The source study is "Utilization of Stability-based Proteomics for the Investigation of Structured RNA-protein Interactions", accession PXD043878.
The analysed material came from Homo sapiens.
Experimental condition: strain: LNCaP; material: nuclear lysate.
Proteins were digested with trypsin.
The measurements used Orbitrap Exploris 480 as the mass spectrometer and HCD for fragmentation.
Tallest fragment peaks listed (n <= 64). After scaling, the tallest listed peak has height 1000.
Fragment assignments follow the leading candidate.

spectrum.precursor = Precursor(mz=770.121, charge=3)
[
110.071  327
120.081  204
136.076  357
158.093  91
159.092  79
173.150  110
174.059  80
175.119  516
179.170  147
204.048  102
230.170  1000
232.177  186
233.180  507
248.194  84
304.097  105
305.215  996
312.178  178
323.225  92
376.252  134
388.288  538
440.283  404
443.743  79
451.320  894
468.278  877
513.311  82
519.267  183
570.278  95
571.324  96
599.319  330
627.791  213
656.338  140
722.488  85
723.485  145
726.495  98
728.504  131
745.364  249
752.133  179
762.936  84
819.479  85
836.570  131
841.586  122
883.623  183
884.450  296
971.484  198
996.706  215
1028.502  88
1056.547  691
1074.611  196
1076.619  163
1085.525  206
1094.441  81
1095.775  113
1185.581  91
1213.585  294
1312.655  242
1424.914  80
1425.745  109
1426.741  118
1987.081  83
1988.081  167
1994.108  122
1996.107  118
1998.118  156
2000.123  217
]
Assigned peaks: 136.076 -> Y immonium | 304.097 -> internal MGD | 305.215 -> cleaved tag | 440.283 -> a1 | 451.320 -> y1 | 468.278 -> b1 | 571.324 -> a2 | 599.319 -> b2 | 656.338 -> b3 | 883.623 -> y2 | 884.450 -> b5 | 971.484 -> b6 | 996.706 -> y3 | 1028.502 -> b7 | 1085.525 -> b8 | 1095.775 -> y4 | 1213.585 -> b9 | 1312.655 -> b10 | 1424.914 -> y8 | 1425.745 -> b11 | 1426.741 -> b11 iso1
Assignment: (tmtpro)-YMGDLSGGQVLK(tmtpro)K(tmtpro)
P(correct): 99%
Calculated monoisotopic mass: 2307.3442 Da
Share of listed intensity explained: 43%
Protein: Heme oxygenase 2 (HMOX2, P30519)
Protein positions: 157-169
Observed mass: 2307.341 Da